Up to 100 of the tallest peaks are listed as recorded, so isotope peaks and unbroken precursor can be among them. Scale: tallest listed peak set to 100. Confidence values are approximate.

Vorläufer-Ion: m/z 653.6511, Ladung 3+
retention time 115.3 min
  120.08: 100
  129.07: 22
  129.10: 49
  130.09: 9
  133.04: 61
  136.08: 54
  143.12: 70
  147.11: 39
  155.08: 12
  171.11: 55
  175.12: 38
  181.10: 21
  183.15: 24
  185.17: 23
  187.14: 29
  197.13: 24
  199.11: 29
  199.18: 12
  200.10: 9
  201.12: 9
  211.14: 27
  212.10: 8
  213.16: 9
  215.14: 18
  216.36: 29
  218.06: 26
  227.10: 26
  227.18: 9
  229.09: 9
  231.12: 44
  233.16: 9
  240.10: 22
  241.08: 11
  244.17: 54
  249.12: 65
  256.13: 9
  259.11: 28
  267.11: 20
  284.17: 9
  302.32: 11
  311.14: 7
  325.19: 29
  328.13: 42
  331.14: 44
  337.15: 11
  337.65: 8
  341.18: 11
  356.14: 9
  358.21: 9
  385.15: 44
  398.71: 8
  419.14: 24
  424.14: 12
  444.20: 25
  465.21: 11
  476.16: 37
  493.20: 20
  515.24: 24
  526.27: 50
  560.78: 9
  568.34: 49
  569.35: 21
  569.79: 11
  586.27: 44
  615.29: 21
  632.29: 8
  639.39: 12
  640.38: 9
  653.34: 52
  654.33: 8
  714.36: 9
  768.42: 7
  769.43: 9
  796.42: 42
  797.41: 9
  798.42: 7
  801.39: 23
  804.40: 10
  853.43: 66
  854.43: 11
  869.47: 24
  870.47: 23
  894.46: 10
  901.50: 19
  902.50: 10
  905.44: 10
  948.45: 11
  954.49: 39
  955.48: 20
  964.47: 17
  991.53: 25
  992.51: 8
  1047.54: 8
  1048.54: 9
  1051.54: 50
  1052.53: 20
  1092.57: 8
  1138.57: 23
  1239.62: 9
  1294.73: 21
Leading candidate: EFC[+57.0215]GLITSPTGPLAAC[+57.0215]HK, 99%
Mods: carbamidomethylation on C3 and carbamidomethylation on C16
Error: -3.8 ppm
Cleavages seen: 11 of 17
Protein's organism: Mus musculus
Observed mass: 1957.931 Da
Residues the ladder does not order: E1-I6, P12-L13
Assignments:
147.11 → y1
284.17 → y2
444.20 → y3
515.24 → y4
586.27 → y5
796.42 → y7
398.71 → y7++
853.43 → y8
954.49 → y9
1051.54 → y10
526.27 → y10++
1138.57 → y11
569.79 → y11++
1239.62 → y12
129.10 → y1-H2O
130.09 → y1-NH3
560.78 → y11-H2O++
259.11 → b2-H2O
419.14 → b3-H2O
476.16 → b4-H2O
249.12 → a2
256.13 → int(PTG)
331.14 → int(C[+57.0215]GL)
120.08 → imm. F
133.04 → imm. C(cam)
854.43 → y8 M+1
Likely interfering peptide: VAPEEHPTLLTEAPLNPK, charge 3, m/z 652.69; its peaks: b2 171.11, y2 244.17, y3 358.21, y5 568.34, y6 639.39, y7 768.42, y8 869.47

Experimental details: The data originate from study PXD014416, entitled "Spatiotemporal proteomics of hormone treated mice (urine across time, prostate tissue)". The sample comes from Mus musculus. Experimental condition: material: prostate; treatment: untreated; time: 8 weeks. The peptides result from digestion with trypsin. Acquisition: HCD on Q Exactive.